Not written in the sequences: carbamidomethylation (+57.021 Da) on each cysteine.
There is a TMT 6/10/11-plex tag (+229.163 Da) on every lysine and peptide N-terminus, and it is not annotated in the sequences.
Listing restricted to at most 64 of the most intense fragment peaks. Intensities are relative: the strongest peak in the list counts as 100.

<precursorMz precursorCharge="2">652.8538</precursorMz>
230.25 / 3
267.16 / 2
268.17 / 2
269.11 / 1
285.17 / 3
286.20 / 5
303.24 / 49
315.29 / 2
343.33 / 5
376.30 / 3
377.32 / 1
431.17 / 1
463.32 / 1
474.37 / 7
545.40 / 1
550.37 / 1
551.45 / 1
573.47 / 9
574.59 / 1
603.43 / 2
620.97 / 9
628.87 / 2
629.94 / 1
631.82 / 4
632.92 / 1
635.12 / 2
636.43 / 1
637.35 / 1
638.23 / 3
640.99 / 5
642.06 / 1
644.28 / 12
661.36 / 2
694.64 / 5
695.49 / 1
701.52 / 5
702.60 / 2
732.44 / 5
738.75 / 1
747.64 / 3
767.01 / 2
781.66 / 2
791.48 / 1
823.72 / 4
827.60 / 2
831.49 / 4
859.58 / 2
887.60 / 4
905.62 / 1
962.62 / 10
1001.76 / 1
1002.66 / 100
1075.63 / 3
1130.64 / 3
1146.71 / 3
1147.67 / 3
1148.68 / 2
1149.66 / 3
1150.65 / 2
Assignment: LMVAGWDQR 0.99
Theoretical neutral mass: 1303.6910 Da | Precursor mass error: +1.6 ppm | Cleavages seen: 7 of 8 | Protein: Proteasome subunit beta type-9 (PSMB9, P28065) | Organism: Homo sapiens | Observed mass: 1303.693 Da | Termini: one end was not made by the enzyme | Residues whose order the peaks leave open: A4-G5
Labelled peaks:
* 1002.66 = b7+
* 303.24 = y2+
* 962.62 = y8+
* 573.47 = b3+
* 474.37 = b2+
* 343.33 = b1+
* 732.44 = y6+
* 286.20 = y2-NH3+
* 701.52 = b5+
* 831.49 = y7+
* 887.60 = b6+
* 285.17 = y2-H2O+
* 1130.64 = b8+
* 859.58 = a6+
* 702.60 = b5+ isotope
* 574.59 = b3+ isotope

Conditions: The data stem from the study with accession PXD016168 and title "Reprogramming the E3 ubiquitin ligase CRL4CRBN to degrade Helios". The specimen is from Homo sapiens. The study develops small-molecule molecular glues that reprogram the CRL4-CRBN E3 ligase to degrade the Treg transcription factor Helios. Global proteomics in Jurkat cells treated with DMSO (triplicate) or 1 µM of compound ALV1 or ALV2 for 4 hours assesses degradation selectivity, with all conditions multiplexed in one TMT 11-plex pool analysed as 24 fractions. The protease here was trypsin. The spectra come from Orbitrap Fusion Lumos, and fragmentation was by CID. The fragment scans are low resolution (about ±0.5 m/z).